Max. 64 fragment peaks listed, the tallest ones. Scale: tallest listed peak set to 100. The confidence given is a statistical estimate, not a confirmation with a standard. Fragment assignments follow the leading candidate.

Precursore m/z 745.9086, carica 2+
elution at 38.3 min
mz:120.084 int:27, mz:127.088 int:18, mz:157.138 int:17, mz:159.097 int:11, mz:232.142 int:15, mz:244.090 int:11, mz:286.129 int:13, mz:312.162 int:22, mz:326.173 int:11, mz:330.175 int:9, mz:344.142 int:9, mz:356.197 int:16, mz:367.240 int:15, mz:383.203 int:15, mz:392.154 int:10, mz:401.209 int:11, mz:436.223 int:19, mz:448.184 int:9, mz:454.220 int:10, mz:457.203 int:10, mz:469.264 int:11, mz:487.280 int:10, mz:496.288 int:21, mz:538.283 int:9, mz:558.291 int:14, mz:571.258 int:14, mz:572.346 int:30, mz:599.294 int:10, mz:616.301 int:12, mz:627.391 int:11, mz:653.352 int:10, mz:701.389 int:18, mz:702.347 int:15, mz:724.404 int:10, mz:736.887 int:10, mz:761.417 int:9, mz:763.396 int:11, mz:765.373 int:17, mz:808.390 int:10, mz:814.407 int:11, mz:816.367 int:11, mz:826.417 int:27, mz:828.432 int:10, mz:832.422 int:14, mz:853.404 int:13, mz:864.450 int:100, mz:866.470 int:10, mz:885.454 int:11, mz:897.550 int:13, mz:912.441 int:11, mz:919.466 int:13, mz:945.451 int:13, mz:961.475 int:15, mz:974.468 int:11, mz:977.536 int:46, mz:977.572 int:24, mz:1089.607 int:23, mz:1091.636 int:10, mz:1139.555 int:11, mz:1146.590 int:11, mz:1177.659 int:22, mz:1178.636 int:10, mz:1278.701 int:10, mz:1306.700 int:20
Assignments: y2 +GR = 232.142, y5 +NIL = 572.346, y6 +E = 701.389, y7 +Y = 864.450, y8 +I = 977.536, y10 +SL = 1177.659, y11 +E = 1306.700, b4 = 401.209, b8 = 919.466, b10 +NI = 1146.590
Best hit: ALESLIYENILGR - 90%
Chemical formula: C67H111N17O21; Calculated mass: 1489.8140 Da; Intensity explained: 29%; Bonds covered: 9 of 12; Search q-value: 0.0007; Order taken from the database: A1-L2, N9-I10, G12-R13

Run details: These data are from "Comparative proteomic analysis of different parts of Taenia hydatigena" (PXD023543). Biological source: Taenia hydatigena. Proteins were cut into peptides with trypsin. Instrument: TripleTOF 5600.